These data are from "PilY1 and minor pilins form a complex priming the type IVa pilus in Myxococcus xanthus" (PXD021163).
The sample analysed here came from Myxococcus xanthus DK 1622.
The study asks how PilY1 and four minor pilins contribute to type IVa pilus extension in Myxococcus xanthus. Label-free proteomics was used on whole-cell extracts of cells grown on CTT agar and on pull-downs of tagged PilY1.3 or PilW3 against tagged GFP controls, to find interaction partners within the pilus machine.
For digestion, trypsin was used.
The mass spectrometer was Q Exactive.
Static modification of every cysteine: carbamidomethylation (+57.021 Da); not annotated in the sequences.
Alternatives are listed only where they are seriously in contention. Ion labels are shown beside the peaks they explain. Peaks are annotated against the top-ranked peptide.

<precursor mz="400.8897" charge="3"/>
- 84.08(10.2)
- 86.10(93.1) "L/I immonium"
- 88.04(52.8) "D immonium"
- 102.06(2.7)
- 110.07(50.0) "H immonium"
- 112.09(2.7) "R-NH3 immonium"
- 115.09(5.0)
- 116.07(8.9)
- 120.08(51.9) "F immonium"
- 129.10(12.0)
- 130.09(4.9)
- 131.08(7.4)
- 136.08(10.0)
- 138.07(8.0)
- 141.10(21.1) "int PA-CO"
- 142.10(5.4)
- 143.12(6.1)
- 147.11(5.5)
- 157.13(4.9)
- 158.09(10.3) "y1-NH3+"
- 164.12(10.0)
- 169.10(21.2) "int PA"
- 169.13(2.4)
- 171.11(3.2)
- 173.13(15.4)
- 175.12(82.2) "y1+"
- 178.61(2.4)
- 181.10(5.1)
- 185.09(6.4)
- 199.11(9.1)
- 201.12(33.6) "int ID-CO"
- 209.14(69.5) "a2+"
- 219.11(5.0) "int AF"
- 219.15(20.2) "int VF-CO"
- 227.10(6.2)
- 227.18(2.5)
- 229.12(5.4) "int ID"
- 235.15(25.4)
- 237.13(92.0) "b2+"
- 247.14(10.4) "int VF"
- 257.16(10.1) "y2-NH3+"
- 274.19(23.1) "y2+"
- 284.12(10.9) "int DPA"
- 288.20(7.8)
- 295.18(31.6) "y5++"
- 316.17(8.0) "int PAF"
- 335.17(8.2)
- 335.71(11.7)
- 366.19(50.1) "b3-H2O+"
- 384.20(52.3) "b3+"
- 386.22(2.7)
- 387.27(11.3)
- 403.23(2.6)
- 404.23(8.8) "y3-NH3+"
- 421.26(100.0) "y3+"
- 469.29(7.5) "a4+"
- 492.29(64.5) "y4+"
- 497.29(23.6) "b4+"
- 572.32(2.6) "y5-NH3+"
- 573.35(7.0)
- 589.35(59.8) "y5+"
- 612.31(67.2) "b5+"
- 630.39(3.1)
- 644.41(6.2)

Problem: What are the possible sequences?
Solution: HVFIDPAFVR
Match probability: 99%